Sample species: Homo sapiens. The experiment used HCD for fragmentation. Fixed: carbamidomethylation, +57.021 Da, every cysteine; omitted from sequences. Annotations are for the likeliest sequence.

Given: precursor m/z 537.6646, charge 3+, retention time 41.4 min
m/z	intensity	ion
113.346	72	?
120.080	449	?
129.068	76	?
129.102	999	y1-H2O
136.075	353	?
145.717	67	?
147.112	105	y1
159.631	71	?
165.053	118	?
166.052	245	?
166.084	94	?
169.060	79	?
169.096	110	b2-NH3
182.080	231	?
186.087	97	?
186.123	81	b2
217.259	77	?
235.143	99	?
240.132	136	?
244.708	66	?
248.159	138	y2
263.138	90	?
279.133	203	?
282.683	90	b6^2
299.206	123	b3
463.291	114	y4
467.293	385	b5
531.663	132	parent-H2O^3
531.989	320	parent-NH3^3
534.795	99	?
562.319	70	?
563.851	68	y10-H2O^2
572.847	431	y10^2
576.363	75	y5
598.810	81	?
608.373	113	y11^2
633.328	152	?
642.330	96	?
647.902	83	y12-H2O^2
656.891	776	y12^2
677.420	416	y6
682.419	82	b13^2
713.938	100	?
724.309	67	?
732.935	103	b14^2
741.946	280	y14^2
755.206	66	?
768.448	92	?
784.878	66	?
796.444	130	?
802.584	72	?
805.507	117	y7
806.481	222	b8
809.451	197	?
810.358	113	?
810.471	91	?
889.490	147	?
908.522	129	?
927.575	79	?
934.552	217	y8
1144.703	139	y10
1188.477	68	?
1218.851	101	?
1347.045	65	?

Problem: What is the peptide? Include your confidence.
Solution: KGLPAPIEKTISKTK - 0.99